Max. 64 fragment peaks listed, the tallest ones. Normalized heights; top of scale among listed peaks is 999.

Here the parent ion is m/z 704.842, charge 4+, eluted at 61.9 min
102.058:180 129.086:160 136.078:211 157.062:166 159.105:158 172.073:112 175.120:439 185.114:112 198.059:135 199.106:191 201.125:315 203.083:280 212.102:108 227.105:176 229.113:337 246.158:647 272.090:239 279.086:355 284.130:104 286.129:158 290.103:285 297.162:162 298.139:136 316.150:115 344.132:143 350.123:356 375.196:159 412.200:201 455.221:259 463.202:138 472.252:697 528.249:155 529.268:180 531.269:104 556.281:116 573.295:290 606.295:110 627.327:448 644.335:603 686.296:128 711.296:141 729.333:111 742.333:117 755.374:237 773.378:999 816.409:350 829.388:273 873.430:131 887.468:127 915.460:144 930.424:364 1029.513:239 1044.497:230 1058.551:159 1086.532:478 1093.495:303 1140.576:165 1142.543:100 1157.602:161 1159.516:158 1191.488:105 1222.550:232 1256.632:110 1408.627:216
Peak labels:
175.120 y1 +R
246.158 y2 +A
375.196 y3 +E
472.252 y4 +P
573.295 y5 +T
644.335 y6 +A
773.378 y7 +E
290.103 b3 +SSD
455.221 y4-NH3
556.281 y5-NH3
755.374 y7-H2O
157.062 b2-H2O
272.090 b3-H2O
829.388 b16-NH3++
298.139 int(PEA)
316.150 int(SDL)
531.269 int(PNYR)
136.078 imm. Y
Potential peptides:
1. SSDLDGNGLPNYRGDIVNGVEATPEAR [90%]
Modifications: none; Chemical formula: C117H186N36O45; Monoisotopic mass: 2815.3373 Da; Intensity explained: 40%; Backbone bonds with an ion: 8 of 26; Protein match: Phospho-2-dehydro-3-deoxyheptonate aldolase (Cgl2178, Q8NNL5); Species: Corynebacterium glutamicum; Observed mass: 2815.339 Da; Residues whose order the peaks leave open: S1-D3, L4-V20

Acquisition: Origin (species): Corynebacterium glutamicum ATCC 13032. The sample: strain: ATCC 13032; genotype: wild type; material: cells; medium: glucose minimal medium; time: late exponential phase; treatment: regular iron; dose: 36 µM iron. Enzyme used for proteolysis: trypsin. Measured on TripleTOF 6600.